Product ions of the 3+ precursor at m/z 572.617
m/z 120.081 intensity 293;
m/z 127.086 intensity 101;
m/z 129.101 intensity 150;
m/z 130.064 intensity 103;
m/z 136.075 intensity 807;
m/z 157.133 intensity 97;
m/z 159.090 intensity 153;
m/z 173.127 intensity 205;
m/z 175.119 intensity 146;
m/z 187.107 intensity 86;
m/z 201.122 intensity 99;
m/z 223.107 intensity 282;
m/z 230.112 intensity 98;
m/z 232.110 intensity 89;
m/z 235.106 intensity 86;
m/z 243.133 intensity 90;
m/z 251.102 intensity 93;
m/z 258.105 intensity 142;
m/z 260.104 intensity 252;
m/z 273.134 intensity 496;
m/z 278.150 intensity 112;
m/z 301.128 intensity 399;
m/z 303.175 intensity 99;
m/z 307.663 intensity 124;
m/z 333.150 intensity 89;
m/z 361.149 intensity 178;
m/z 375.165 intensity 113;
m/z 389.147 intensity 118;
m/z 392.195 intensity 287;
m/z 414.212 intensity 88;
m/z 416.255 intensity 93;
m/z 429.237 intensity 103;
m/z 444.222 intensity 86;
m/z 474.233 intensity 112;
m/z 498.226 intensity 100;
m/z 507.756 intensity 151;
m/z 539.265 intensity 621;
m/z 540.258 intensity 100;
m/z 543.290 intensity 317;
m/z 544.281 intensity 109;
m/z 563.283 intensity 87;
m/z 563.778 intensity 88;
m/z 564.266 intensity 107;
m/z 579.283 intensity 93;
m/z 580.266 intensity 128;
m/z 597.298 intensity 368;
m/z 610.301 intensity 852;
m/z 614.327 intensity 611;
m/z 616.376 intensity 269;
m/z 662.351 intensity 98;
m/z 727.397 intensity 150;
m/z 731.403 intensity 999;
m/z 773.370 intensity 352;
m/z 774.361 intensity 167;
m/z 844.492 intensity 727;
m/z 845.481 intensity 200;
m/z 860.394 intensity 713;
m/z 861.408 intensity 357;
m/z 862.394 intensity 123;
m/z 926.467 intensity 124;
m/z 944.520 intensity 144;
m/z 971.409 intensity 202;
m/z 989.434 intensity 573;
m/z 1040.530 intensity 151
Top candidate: VSAK(carb)NALESYAFNMK 80%; else (carb)-VSAKNALESYAFNMK 10%
Positional isomers that this scan does not fully resolve.
Protein: Heat shock 70 kDa protein 1A (HSPA1A, P0DMV8) | Location: 536-550 | Precursor neutral mass: 1714.829 Da
What each peak is for the first candidate:
* 120.081 = imm(F)
* 129.101 = y1-H2O
* 136.075 = imm(Y)
* 187.107 = b2
* 223.107 = SY-CO internal
* 235.106 = YA internal
* 243.133 = LE internal
* 251.102 = SY internal
* 278.150 = y2
* 307.663 = b6++
* 375.165 = y3-NH3
* 392.195 = y3
* 429.237 = b4
* 444.222 = SAK(carb)N internal
* 539.265 = y4
* 543.290 = b5
* 597.298 = b6-NH3
* 610.301 = y5
* 614.327 = b6
* 727.397 = b7
* 773.370 = y6
* 860.394 = y7
* 926.467 = b9-NH3
* 989.434 = y8

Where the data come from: In terms of species, the sample is from Homo sapiens. The protease used was trypsin. Fragmentation was carried out by HCD, with Orbitrap Exploris 480 as the instrument.